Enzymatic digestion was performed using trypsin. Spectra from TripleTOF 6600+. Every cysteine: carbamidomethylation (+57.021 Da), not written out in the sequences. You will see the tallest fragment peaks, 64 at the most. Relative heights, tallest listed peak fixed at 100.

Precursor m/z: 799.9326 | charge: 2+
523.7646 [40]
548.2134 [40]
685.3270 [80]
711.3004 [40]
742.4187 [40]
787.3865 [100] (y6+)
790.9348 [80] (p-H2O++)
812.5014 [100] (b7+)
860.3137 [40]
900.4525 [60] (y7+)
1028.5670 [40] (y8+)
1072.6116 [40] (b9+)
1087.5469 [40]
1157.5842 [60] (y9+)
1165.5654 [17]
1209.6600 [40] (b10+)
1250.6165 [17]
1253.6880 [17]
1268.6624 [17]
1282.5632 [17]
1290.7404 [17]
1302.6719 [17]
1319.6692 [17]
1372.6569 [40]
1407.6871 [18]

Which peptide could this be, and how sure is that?
LLSQEKLPYHENK
How sure: firm

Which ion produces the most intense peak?
Assignment for m/z 787.3865: y6+, i.e. the last 6 residues (PYHENK), charge 1+.